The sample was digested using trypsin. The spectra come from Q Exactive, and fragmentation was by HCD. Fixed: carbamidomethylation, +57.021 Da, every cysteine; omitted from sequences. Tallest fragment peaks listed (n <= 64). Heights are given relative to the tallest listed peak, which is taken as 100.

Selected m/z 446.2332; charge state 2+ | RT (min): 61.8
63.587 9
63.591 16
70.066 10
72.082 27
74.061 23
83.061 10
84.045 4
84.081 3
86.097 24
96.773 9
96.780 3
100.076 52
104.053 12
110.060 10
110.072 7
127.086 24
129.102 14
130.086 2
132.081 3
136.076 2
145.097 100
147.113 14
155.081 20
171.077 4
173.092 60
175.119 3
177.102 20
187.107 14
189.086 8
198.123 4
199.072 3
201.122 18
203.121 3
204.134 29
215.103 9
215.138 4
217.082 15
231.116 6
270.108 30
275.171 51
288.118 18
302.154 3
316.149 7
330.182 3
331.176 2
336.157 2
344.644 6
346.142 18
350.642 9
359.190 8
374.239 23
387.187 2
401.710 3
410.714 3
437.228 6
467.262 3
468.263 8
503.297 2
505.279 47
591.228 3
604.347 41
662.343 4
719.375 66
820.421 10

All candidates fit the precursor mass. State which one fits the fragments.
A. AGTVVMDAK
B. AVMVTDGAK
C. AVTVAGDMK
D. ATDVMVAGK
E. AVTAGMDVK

ATDVMVAGK, labeled D. b and y ions with a match: 4 for A, 5 for B, 3 for C, 12 for D and 3 for E.

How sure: confident
Fragment annotation:
* 147.113 = y1
* 204.134 = y2
* 275.171 = y3
* 374.239 = y4
* 505.279 = y5
* 604.347 = y6
* 719.375 = y7
* 820.421 = y8
* 410.714 = y8²⁺
* 173.092 = b2
* 288.118 = b3
* 387.187 = b4
* 129.102 = y1-H2O
* 130.086 = y1-NH3
* 187.107 = y2-NH3
* 401.710 = y8-H2O²⁺
* 155.081 = b2-H2O
* 270.108 = b3-H2O
* 145.097 = a2
* 359.190 = a4
* 437.228 = precursor-H2O²⁺
* 189.086 = internal TD-CO
* 199.072 = internal TD-H2O
* 203.121 = internal VM-CO
* 215.103 = internal DV
* 217.082 = internal TD
* 231.116 = internal VM
* 302.154 = internal MVA
* 316.149 = internal TDV
* 330.182 = internal VMV
* 346.142 = internal DVM
* 72.082 = imm. V
* 74.061 = imm. T
* 84.081 = imm. K-NH3
* 104.053 = imm. M